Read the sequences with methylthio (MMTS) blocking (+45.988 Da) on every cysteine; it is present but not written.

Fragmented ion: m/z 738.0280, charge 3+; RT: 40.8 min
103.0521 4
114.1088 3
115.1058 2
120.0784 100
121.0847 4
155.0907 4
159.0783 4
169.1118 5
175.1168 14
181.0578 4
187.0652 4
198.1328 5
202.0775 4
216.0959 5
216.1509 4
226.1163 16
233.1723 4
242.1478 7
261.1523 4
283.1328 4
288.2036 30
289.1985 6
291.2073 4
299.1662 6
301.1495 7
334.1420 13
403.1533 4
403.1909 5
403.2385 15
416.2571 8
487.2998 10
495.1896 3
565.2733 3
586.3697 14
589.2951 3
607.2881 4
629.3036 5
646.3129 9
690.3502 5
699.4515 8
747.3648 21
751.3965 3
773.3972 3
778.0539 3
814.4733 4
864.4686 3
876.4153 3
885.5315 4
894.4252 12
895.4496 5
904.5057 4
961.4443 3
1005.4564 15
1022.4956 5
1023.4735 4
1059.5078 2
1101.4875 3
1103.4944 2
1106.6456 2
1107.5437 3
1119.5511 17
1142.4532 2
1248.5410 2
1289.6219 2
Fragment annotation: 120.0784 = Imm-F, 159.0783 = a2, 175.1168 = y1, 187.0652 = b2, 226.1163 = internal-PQ, 242.1478 = internal-LQ, 288.2036 = y2, 301.1495 = internal-VNS, 334.1420 = b3, 403.1533 = internal-TADD, 403.2385 = y3, 589.2951 = y5, 629.3036 = b6-NH3, 646.3129 = b6, 690.3502 = y6, 747.3648 = y7, 876.4153 = y8-H2O, 894.4252 = y8, 1005.4564 = y9-NH3, 1022.4956 = y9, 1119.5511 = y10
Suggested sequence: DAFLQAVNSFPQFGTADDIR - almost certain
Calculated mass: 2211.0596 Da
Backbone bonds with an ion: 12 of 19
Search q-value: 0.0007
Protein match: chitinase (COLO4_05343, A0A1R3KR90)
Protein's organism: Corchorus olitorius
Measured neutral mass: 2211.062 Da
Order not fixed by the main ion series: D1-A2, L4-A6, V7-F10, A16-D17

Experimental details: The material is from Corchorus olitorius. The sample: run type: fraction series; material: seedling extracellular matrix; extract: CaCl2-extracted cell wall proteins; itraq mix: uninfected control (114), Macrophomina phaseolina infected 24 h (115), 48 h (116), 96 h (117); fraction: SCX fraction 8. Proteins were digested with trypsin. Tandem mass spectra were obtained on TripleTOF 6600.